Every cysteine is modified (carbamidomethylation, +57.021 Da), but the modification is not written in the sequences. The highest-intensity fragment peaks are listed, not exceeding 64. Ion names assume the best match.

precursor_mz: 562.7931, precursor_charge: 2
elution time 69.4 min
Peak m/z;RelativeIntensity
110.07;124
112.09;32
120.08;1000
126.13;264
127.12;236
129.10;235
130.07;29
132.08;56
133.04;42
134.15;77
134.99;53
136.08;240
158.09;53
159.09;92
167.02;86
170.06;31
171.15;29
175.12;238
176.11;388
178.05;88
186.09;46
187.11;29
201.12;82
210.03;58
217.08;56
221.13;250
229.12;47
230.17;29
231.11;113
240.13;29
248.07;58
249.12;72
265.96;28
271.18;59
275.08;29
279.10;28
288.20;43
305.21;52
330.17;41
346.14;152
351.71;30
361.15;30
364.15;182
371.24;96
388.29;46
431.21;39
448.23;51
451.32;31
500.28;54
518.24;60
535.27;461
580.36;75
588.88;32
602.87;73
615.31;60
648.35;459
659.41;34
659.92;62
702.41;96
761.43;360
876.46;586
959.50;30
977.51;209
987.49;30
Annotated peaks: 175.12: y1 +R, 288.20: y2 +I, 448.23: y3 +C, 535.27: y4 +S, 648.35: y5 +I, 761.43: y6 +L, 876.46: y7 +D, 977.51: y8 +T, 249.12: b2 +FT, 364.15: b3 +D, 158.09: y1-NH3, 271.18: y2-NH3, 431.21: y3-NH3, 518.24: y4-NH3, 959.50: y8-H2O, 231.11: b2-H2O, 346.14: b3-H2O, 221.13: a2, 201.12: internal-IS, 217.08: internal-TD, 229.12: internal-DL, 248.07: internal-SC, 330.17: internal-TDL, 361.15: internal-ISC, 112.09: imm R-NH3, 120.08: imm F, 133.04: imm C(cam)
Possible peptides: {"FTDLISCIR": "99%"}
Chemical formula: C49H81N13O15S; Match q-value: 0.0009; Species: Mus musculus; Measured neutral mass: 1123.572 Da; Order taken from the database: none

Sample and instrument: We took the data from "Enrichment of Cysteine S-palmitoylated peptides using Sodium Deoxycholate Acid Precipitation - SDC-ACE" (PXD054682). Species in the dataset: Acyrthosiphon pisum and Mus musculus. Proteolytic enzyme: trypsin. The method of fragmentation was HCD.